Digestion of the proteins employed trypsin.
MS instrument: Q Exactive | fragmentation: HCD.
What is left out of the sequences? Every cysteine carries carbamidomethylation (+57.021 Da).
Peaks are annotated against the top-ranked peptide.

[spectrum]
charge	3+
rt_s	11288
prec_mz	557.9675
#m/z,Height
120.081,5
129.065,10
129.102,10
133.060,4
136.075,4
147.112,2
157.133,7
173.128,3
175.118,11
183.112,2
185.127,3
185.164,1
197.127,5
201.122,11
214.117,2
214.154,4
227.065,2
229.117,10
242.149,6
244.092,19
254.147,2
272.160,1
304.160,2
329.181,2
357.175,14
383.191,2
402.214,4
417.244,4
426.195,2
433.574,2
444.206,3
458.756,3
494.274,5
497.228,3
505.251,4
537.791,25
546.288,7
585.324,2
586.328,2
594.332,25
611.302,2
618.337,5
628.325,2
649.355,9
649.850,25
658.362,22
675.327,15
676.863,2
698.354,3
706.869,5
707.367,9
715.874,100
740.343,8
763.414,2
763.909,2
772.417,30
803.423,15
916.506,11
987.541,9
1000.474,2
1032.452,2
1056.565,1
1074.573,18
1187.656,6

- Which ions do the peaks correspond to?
  175.12 = y1 | 304.16 = y2 | 417.24 = y3 | 546.29 = y4 | 675.33 = y5 | 803.42 = y6 | 402.21 = y6^2+ | 916.51 = y7 | 458.76 = y7^2+ | 987.54 = y8 | 494.27 = y8^2+ | 1074.57 = y9 | 537.79 = y9^2+ | 1187.66 = y10 | 594.33 = y10^2+ | 658.36 = y11^2+ | 715.87 = y12^2+ | 772.42 = y13^2+ | 129.07 = b2 | 242.15 = b3 | 357.18 = b4 | 628.33 = b12^2+ | 1056.57 = y9-18 | 585.32 = y10-18^2+ | 649.36 = y11-18^2+ | 649.85 = y11-17^2+ | 706.87 = y12-18^2+ | 707.37 = y12-17^2+ | 763.41 = y13-18^2+ | 763.91 = y13-17^2+ | 214.15 = a3 | 329.18 = a4 | 157.13 = AI-28 internal | 173.13 = LS-28 internal | 183.11 = LS-18 internal | 185.13 = AI internal | 201.12 = LS internal | 229.12 = ID internal | 244.09 = DQ internal | 254.15 = LSA-18 internal | 272.16 = LSA internal | 444.21 = DQLS internal

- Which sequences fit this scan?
  GAIDQLSALKEEIER (confident)

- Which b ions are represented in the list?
  b2, b3, b4 and b12.